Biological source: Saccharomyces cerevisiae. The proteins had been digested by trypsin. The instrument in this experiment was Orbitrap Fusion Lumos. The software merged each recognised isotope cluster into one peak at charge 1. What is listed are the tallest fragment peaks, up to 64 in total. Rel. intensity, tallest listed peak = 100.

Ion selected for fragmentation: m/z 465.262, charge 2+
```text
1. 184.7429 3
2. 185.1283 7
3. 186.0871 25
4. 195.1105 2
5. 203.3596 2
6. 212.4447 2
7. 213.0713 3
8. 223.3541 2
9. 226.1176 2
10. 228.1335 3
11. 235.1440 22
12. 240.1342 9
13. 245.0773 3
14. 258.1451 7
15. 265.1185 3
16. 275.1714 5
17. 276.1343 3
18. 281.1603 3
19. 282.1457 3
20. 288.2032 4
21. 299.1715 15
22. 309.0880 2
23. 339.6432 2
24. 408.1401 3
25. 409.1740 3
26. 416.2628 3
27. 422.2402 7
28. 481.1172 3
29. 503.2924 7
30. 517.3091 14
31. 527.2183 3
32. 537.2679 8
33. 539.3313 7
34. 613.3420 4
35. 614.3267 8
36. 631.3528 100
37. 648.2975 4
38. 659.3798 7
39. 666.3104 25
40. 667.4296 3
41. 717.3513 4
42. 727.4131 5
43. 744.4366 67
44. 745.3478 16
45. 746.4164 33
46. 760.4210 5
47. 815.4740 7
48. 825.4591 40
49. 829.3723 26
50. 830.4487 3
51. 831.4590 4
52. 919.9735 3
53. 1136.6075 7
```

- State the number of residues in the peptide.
  It has 8 residues.

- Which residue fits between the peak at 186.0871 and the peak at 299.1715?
  Spacing 113.0844 -> leucine or isoleucine (L/I), residue mass 113.0841.

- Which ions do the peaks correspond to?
  288.2032 [y2] | 416.2628 [y3] | 517.3091 [y4] | 631.3528 [y5] | 744.4366 [y6] | 815.4740 [y7] | 186.0871 [b2] | 299.1715 [b3] | 613.3420 [y5-18] | 614.3267 [y5-17] | 727.4131 [y6-17] | 281.1603 [b3-18] | 282.1457 [b3-17] | 185.1283 [int(AI)] | 228.1335 [int(IN)]

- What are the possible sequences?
  NAINTQIR
Confidence: 0.98
Lower-ranked matches: nothing close

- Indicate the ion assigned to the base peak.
  m/z 631.3528: y5, the last 5 residues (NTQIR), charge 1+.

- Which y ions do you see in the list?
  y2, y3, y4, y5, y6 and y7.